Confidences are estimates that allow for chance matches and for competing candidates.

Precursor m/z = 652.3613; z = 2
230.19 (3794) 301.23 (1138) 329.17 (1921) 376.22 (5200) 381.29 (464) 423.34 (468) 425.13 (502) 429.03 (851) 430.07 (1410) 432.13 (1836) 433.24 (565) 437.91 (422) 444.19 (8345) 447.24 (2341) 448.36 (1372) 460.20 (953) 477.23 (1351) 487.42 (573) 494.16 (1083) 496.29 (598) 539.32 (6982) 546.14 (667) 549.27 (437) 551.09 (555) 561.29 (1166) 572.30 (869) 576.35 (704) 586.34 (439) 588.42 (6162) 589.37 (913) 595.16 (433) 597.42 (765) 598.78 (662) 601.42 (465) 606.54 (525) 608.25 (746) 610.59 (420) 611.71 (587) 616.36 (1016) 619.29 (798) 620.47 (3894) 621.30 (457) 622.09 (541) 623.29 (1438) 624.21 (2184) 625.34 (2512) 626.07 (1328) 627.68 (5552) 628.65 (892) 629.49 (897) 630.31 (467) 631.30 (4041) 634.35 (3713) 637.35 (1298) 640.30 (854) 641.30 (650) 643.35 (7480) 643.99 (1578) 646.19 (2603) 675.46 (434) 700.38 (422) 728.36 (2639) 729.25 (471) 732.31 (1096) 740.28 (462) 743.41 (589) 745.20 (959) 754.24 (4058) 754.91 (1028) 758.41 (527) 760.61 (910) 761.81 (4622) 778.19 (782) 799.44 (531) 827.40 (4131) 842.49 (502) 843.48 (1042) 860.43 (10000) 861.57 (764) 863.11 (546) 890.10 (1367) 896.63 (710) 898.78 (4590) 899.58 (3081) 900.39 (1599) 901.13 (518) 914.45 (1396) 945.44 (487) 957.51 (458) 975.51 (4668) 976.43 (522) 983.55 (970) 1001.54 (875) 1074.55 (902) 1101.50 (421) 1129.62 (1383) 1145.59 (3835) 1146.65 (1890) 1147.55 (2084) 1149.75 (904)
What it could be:
- [+229.1629]-VDQGVVSSQR (99%)
Modifications: a TMT 6/10/11-plex tag on the N-terminus; Chemical formula: C51[13C]4H95N16[15N]O19; Calculated monoisotopic mass: 1302.7095 Da; Intensity explained: 31%; Taxon: Rattus norvegicus
Labelled peaks: 477.23: y4, 576.35: y5, 675.46: y6, 732.31: y7, 860.43: y8, 975.51: y9, 329.17: b1, 444.19: b2, 572.30: b3, 728.36: b5, 827.40: b6, 914.45: b7, 1001.54: b8, 1129.62: b9, 460.20: y4-NH3, 842.49: y8-H2O, 957.51: y9-H2O, 983.55: b8-H2O, 301.23: a1, 700.38: a5, 799.44: a6, 643.35: precursor-H2O++, 729.25: b5 M+1, 861.57: y8 M+1, 976.43: y9 M+1

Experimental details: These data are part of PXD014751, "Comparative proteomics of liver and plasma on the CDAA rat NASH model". This sample is of Rattus norvegicus origin. Peptides were generated by digestion with trypsin. The mass spectrometer used was Orbitrap Fusion Lumos, with CID as the fragmentation method. Fragment masses are of low resolution, good to about 0.5 m/z.